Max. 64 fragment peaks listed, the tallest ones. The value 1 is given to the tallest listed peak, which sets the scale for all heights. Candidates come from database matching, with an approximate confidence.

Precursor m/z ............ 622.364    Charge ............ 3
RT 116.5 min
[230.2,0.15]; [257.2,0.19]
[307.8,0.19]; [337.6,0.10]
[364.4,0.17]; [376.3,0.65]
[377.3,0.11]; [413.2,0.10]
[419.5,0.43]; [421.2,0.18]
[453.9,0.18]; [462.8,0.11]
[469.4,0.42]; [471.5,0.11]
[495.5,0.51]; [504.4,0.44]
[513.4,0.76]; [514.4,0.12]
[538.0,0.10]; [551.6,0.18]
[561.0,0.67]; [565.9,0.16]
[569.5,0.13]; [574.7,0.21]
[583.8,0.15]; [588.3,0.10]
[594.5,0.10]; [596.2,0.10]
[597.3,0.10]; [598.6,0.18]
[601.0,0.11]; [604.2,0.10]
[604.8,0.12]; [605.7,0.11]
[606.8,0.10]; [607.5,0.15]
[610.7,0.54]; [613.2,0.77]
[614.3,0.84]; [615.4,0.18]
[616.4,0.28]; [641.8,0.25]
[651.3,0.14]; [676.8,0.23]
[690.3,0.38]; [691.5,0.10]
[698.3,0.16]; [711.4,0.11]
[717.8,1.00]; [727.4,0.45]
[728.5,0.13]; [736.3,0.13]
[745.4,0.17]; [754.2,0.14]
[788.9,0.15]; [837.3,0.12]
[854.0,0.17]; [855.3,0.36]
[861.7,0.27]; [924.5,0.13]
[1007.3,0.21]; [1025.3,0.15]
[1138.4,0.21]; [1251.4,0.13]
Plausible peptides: {"[TMT6plex]-AFNQFSTLITHK[TMT6plex]": "99%"}
Formula: C81[13C]8H139N19[15N]2O22
Bonds covered: 8 of 11
Protein: Zinc finger protein 93 (ZNF93, P35789)
Measured neutral mass: 1864.070 Da
Stretches of unproven order: A1-Q4
Ions assigned:
- 614.3: y(3)
- 513.4: y(2) or b(7)^2+
- 561.0: b(8)-H2O^2+
- 376.3: y(1)
- 727.4: y(4)
- 504.4: b(7)-H2O^2+
- 690.3: b(4)
- 616.4: prec-H2O^3+
- 676.8: b(10)^2+
- 307.8: y(3)^2+
- 257.2: y(2)^2+
- 615.4: y(3) M+1
- 453.9: b(6)-H2O^2+
- 364.4: y(4)^2+
- 745.4: b(11)^2+
- 1025.3: b(7)
- 728.5: y(4) M+1
- 924.5: b(6)
- 837.3: b(5)
- 471.5: y(6)^2+
- 377.3: y(1) M+1
- 691.5: b(4) M+1
- 588.3: y(8)^2+

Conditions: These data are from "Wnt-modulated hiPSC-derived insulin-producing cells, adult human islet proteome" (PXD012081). The sample was sourced from Homo sapiens. Sample details: run type: fraction series; material: hiPSC-derived pancreatic endocrine cells and adult pancreatic islets (mixed in TMT pool); extract: basic pH reversed-phase peptide fraction. The digestion used trypsin. Instrument: Orbitrap Fusion, CID. Low-resolution MS/MS; allow 0.5 m/z on fragment masses.